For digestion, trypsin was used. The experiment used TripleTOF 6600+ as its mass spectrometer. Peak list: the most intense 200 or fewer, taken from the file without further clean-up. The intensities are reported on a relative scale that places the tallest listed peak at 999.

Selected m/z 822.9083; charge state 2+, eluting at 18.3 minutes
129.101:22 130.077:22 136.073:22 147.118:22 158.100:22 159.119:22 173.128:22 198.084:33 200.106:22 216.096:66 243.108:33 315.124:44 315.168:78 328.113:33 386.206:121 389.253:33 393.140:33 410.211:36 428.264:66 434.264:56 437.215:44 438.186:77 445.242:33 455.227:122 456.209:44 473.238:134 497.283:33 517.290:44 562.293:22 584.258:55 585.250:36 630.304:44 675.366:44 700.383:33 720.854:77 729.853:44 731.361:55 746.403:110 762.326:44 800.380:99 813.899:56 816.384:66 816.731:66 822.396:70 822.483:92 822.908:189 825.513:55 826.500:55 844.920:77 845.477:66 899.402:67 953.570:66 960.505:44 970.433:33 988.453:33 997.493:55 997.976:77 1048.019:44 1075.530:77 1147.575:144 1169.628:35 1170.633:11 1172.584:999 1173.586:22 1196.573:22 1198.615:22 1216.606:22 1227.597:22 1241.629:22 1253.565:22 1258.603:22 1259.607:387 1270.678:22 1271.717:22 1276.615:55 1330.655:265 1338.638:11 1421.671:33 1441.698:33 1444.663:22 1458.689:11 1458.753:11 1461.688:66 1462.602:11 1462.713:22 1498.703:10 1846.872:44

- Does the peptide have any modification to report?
  None.

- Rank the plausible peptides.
  VSQASPDDVASAVEAAK [99%]

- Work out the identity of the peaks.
  129.10 y_1-H2O
216.10 int(SQ)
315.17 b_3
328.11 int(PDD)
386.21 b_4
445.24 a_5
455.23 b_5-H2O
456.21 b_5-NH3
473.24 b_5
517.29 y_5
585.25 int(PDDVAS)
630.30 y_13²⁺
675.37 y_7
720.85 y_15-H2O²⁺
729.85 y_15²⁺
746.40 y_8
813.90 p-H2O²⁺
822.91 p²⁺
845.48 y_9
899.40 b_9
960.51 y_10
970.43 b_10
1075.53 y_11
1172.58 y_12
1173.59 y_12 isotope
1227.60 b_13
1259.61 y_13
1330.66 y_14
1338.64 b_14-H2O
1441.70 y_15-NH3
1458.69 y_15
1498.70 b_16

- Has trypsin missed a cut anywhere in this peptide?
  No missed sites.